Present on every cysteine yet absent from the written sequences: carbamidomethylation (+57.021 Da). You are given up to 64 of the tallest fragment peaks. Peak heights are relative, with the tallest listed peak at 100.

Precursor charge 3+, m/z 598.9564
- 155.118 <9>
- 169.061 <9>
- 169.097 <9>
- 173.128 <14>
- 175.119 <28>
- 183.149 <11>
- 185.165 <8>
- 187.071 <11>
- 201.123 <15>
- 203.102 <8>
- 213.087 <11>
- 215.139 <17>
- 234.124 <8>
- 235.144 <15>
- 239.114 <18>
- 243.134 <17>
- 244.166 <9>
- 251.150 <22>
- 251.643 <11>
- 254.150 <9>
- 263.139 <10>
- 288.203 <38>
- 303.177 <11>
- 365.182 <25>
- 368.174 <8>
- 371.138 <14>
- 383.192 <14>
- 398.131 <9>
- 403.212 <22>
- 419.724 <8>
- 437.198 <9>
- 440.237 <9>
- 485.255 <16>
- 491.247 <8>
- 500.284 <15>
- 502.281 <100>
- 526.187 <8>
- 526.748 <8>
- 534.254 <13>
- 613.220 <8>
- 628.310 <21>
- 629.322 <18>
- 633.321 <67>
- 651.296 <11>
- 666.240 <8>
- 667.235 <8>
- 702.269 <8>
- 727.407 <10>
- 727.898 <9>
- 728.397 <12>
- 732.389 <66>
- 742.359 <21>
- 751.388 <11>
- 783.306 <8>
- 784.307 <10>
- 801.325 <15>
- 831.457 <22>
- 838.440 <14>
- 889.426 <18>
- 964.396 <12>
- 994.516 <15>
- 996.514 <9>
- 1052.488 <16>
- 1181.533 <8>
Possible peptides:
* EGNDQSAVYVVMPMRV [90%]
Modifications: none
Formula: C76H123N21O25S2
Calculated mass: 1793.8440 Da
Precursor error: +1.9 ppm
Backbone bonds with an ion: 7 of 15
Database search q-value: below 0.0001
Protein match: Beta sliding clamp (dnaN, Q5LWV3)
Location: 357-372
Taxon: Ruegeria pomeroyi
Precursor neutral mass: 1793.847 Da
Residues the ladder does not order: E1-G2, N3-A7, P13-V16
Fragment annotation: 502.281 (y4) | 633.321 (y5) | 732.389 (y6) | 831.457 (y7) | 243.134 (y4-NH3(2+)) | 485.255 (y4-NH3) | 994.516 (y8) | 964.396 (b9) | 251.643 (y4(2+)) | 187.071 (b2) | 784.307 (b8-NH3) | 398.131 (b4-H2O) | 169.061 (b2-H2O) | 526.187 (b5-H2O) | 702.269 (b7) | 613.220 (b6-H2O)
Apparently also in the isolation window: EGLTVLEYFNSTHGAR, charge 3, m/z 598.63; its peaks: 175.119 (y1) | 303.177 (y3) | 440.237 (y4) | 742.359 (y7) | 889.426 (y8) | 1052.488 (y9) | 1181.533 (y10)

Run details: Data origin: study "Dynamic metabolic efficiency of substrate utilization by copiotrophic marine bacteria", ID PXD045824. The study's record names Alteromonas macleodii and Ruegeria pomeroyi DSS-3. Sample details: strain: DSS-3; material: cells; medium: glucose + acetate. Digestion: trypsin. Instrument of acquisition: Orbitrap Fusion.